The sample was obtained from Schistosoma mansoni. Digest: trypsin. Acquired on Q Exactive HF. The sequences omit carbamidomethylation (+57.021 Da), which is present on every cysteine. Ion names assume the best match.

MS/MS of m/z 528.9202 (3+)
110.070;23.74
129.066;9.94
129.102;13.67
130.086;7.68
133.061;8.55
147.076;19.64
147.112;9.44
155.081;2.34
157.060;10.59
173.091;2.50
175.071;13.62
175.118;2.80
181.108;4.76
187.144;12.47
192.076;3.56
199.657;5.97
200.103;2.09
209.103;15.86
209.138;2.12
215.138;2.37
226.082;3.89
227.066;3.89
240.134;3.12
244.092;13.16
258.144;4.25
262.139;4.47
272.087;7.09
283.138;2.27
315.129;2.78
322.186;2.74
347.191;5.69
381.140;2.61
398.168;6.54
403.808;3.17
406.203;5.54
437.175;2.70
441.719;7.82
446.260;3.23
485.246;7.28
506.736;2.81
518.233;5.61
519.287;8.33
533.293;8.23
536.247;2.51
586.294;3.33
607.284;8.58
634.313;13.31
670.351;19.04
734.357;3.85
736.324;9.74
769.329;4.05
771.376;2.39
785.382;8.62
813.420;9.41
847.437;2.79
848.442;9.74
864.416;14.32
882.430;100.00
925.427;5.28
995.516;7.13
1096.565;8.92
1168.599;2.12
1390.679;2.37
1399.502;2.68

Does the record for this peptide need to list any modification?
No modification to report.

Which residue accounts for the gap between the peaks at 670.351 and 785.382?
Observed 115.031, residue mass 115.027, matched to aspartate (D).

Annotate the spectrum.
{"147.11": "y1 +K", "347.19": "y3 +AE", "446.26": "y4 +V", "533.29": "y5 +S", "670.35": "y6 +H", "785.38": "y7 +D", "882.43": "y8 +P", "441.72": "y8²⁺", "995.52": "y9 +L", "1096.57": "y10 +T", "175.07": "b2 +SS", "129.10": "y1-H2O", "130.09": "y1-NH3", "258.14": "y2-H2O", "864.42": "y8-H2O", "157.06": "b2-H2O", "272.09": "b3-H2O", "147.08": "a2", "155.08": "int. AT-H2O", "173.09": "int. AT", "187.14": "int. TL-CO", "200.10": "int. QA", "215.14": "int. TL", "244.09": "int. DQ", "315.13": "int. DQA", "437.18": "int. PDHS", "536.25": "int. PDHSV", "607.28": "int. PDHSVA", "110.07": "H immonium"}

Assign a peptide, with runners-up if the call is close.
SSDQATLPDHSVAEK, probability 99%